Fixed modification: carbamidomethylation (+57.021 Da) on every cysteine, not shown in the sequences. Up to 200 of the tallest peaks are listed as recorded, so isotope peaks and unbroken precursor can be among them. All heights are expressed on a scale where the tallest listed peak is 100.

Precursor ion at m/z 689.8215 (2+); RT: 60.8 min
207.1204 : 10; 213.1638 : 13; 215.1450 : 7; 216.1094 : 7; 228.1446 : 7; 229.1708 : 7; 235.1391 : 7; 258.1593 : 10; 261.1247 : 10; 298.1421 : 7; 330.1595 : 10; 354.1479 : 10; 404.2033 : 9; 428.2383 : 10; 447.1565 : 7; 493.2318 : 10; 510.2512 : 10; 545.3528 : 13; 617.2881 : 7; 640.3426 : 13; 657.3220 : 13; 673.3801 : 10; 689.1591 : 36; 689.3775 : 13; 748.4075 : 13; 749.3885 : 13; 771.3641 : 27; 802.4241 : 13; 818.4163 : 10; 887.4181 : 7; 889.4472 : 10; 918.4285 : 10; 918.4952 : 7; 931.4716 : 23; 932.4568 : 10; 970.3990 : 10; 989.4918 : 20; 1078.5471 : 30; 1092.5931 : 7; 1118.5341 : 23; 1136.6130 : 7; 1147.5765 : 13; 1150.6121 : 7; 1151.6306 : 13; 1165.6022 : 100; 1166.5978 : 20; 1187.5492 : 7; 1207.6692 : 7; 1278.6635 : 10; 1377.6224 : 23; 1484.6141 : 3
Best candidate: YPEAFMFATSSK (90%)
Mods: none
Formula: C64H91N13O19S
Precursor mass error: +0.7 ppm
Explained intensity: 15%
Backbone bonds with an ion: 5 of 11
Measured neutral mass: 1377.628 Da
Order not shown by the fragments: Y1-P2, F7-K12
Fragment assignments: 261.1247: b2; 640.3426: y6; 771.3641: y7; 918.4285: y8; 989.4918: y9; 1118.5341: y10

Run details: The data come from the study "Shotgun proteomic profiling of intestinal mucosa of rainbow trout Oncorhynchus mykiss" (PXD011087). The material is from Oncorhynchus mykiss. Conditions of this sample: material: posterior intestinal mucosa; treatment: Yersinia ruckeri biotype 1 (CSF007-82) bath exposure; time: 3 days post exposure; extract: FASP tryptic digest. Enzyme: trypsin. The mass spectrometer used for acquisition was TripleTOF 5600.